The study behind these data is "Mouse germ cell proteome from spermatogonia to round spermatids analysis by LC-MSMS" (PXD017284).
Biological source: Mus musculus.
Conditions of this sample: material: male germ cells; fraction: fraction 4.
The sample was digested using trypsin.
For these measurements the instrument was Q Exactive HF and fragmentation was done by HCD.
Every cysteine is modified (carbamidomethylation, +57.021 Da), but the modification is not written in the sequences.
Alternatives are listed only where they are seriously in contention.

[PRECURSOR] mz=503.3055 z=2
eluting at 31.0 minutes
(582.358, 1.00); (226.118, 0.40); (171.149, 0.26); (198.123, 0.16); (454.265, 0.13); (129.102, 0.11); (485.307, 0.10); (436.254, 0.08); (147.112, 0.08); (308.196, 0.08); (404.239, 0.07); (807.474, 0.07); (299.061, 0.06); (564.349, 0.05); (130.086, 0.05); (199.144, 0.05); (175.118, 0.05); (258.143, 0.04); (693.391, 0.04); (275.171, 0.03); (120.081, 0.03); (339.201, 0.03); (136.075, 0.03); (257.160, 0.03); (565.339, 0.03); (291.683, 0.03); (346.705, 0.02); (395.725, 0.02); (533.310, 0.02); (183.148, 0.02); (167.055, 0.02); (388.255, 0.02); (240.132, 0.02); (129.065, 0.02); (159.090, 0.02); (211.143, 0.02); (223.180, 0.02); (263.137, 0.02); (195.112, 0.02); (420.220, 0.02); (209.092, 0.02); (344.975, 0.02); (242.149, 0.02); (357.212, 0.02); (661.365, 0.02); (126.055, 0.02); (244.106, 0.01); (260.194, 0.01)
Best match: VVPQPPLQK
Probability correct: 0.99
Formula: C47H80N12O12; Precursor mass error: -5.4 ppm; Bond coverage: 6 of 8; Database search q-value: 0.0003; Protein's organism: Mus musculus; Measured neutral mass: 1004.596 Da; Stretches of unproven order: P3-Q4
Marked peaks: y5 = 582.358, internal PQ = 226.118, a2 = 171.149, internal PQ-CO = 198.123, y1-H2O = 129.102, y4 = 485.307, internal QPPL = 436.254, y1 = 147.112, internal PPL = 308.196, y7²⁺ = 404.239, y7 = 807.474, y1-NH3 = 130.086, b2 = 199.144, y2-NH3 = 258.143, y6-NH3 = 693.391, y2 = 275.171, internal PLQ = 339.201, y2-H2O = 257.160, y5-NH3 = 565.339, y5²⁺ = 291.683, y7-NH3²⁺ = 395.725, internal PQPPL = 533.310, internal PL-CO = 183.148, y3 = 388.255, internal PL = 211.143, internal PP = 195.112, internal PQPP = 420.220, internal LQ = 242.149, internal PQPPLQ = 661.365